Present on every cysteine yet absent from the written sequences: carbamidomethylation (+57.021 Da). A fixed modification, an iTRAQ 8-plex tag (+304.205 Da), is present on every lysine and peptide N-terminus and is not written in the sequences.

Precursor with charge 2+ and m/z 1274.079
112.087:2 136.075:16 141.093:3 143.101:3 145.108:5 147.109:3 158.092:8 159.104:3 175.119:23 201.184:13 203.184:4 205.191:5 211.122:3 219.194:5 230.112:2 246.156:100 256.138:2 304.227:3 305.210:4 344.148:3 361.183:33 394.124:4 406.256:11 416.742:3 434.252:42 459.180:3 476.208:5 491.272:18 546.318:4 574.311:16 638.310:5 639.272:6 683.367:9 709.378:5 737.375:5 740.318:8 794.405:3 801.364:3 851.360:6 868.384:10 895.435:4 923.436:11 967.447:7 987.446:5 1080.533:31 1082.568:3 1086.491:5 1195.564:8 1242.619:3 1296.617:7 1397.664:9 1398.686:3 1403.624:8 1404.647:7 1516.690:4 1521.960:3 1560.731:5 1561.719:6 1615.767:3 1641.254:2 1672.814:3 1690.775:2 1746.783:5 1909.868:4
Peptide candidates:
1. EGM(ox)YGEYTTDLVQTYDDAR (confidence 0.99)
Chemical formula: C102[13C]7H163N26[15N]O41S
Theoretical neutral mass: 2546.1426 Da
Intensity explained: 77%
Backbone bonds with an ion: 17 of 18
Source protein: Uncharacterized protein (PHATRDRAFT_42790, B7FPJ6)
Protein's organism: Phaeodactylum tricornutum
Observed mass: 2546.143 Da
Residues the ladder does not order: G5-E6
Ion assignments:
112.087 2 immonium R-NH3
136.075 16 immonium Y
141.093 3 n/a
143.101 3 n/a
145.108 5 n/a
147.109 3 n/a
158.092 8 y1-NH3
159.104 3 n/a
175.119 23 y1
201.184 13 n/a
203.184 4 n/a
205.191 5 n/a
211.122 3 n/a
219.194 5 n/a
230.112 2 int QT
246.156 100 y2
256.138 2 n/a
304.227 3 n/a
305.210 4 whole tag
344.148 3 n/a
361.183 33 y3
394.124 4 int YDD
406.256 11 a1
416.742 3 n/a
434.252 42 b1
459.180 3 y4-NH3
476.208 5 y4
491.272 18 b2
546.318 4 n/a
574.311 16 b3-CH4SO
638.310 5 b3
639.272 6 y5
683.367 9 n/a
709.378 5 n/a
737.375 5 b4-CH4SO
740.318 8 y6
794.405 3 n/a
801.364 3 b4
851.360 6 y7-NH3
868.384 10 y7
895.435 4 n/a
923.436 11 b6-CH4SO
967.447 7 y8
987.446 5 b6
1080.533 31 y9
1082.568 3 n/a
1086.491 5 n/a
1195.564 8 y10
1242.619 3 n/a
1296.617 7 y11
1397.664 9 y12
1398.686 3 n/a
1403.624 8 b10-CH4SO
1404.647 7 n/a
1516.690 4 n/a
1521.960 3 n/a
1560.731 5 y13
1561.719 6 n/a
1615.767 3 n/a
1641.254 2 n/a
1672.814 3 n/a
1690.775 2 n/a
1746.783 5 y15
1909.868 4 y16

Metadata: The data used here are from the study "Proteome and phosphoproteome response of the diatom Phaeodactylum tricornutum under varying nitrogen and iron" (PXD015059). Organism(s): Phaeodactylum tricornutum. Protein digestion was performed with trypsin. Data were collected on LTQ Orbitrap Velos.